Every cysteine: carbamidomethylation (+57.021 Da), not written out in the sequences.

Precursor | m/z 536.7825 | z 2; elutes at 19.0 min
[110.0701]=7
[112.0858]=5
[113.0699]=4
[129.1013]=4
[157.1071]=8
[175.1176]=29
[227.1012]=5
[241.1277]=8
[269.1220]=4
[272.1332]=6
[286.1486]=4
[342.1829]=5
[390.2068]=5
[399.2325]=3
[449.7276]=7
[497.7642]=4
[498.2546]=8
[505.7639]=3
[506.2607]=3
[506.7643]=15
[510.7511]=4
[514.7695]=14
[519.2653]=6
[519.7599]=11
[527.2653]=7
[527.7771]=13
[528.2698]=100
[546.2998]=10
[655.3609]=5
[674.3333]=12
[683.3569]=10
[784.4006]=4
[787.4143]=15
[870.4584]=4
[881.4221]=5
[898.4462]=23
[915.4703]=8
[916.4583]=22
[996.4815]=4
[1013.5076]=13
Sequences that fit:
1. REIFHTNR (0.99)
Formula: C46H73N17O13; Precursor error: -6.5 ppm; Bond coverage: 7 of 7; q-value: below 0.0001; Protein: 1-deoxy-D-xylulose-5-phosphate synthase (dxs, A5FJQ7); Residues: 87-94; Protein's organism: Flavobacterium johnsoniae; Measured neutral mass: 1071.550 Da; Order taken from the database: none
What each peak is:
- y1, 175.1176
- y3, 390.2068
- y4, 527.2653
- y5, 674.3333
- y6, 787.4143
- y7, 916.4583
- b2, 286.1486
- b3, 399.2325
- b4, 546.2998
- b5, 683.3569
- b5++, 342.1829
- b6, 784.4006
- b7, 898.4462
- b7++, 449.7276
- y1-H2O, 157.1071
- y2-NH3, 272.1332
- b2-NH3, 269.1220
- b7-NH3, 881.4221
- a5, 655.3609
- p-H2O++, 527.7771
- p-NH3++, 528.2698
- imm(H), 110.0701
- imm(R-NH3), 112.0858

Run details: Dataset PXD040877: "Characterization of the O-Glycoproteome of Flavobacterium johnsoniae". Material from Flavobacterium johnsoniae UW101 was analysed. Experimental condition: strain: UW101; material: soluble fraction; extract: SDS-PAGE gel bands, trypsin digest. Enzyme used for proteolysis: trypsin. MS/MS acquired on Orbitrap Fusion Lumos.